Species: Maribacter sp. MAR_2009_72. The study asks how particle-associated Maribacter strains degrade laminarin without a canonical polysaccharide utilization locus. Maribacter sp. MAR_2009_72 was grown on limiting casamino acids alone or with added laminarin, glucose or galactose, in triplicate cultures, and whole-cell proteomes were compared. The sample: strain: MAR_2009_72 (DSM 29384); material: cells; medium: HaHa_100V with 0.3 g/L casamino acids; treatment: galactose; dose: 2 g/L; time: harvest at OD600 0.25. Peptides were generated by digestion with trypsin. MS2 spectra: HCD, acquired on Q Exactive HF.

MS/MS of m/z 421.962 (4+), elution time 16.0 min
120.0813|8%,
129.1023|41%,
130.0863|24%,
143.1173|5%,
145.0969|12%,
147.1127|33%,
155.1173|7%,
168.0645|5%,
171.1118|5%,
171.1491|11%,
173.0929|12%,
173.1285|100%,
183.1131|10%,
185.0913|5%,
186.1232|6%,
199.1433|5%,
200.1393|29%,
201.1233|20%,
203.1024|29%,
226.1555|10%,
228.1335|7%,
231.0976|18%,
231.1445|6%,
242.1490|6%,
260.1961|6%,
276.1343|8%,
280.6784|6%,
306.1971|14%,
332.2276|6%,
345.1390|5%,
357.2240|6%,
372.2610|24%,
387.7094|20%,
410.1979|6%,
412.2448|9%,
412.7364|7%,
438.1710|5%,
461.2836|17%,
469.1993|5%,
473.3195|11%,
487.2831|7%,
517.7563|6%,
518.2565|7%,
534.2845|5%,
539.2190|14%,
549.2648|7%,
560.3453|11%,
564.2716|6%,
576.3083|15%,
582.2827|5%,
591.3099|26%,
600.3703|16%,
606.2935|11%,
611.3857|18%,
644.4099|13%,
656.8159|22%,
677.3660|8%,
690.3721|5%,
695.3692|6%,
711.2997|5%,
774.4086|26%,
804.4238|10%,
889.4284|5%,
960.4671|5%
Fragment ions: 147.1127 y1 | 461.2836 y4 | 231.1445 y4²⁺ | 576.3083 y5 | 677.3660 y6 | 774.4086 y7 | 387.7094 y7²⁺ | 889.4284 y8 | 960.4671 y9 | 549.2648 y10²⁺ | 606.2935 y12²⁺ | 656.8159 y13²⁺ | 201.1233 b2 | 129.1023 y1-H2O | 130.0863 y1-NH3 | 183.1131 b2-H2O | 173.1285 a2
Leading candidate: SLATTGGHADPTN[+0.9840]GTRK, 99%
Modifications: deamidation on N13
Elemental formula: C68H113N23O27
Cleavages seen: 11 of 16
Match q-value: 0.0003
Observed mass: 1683.819 Da
Residues the ladder does not order: S1-L2, A3-T4, G14-R16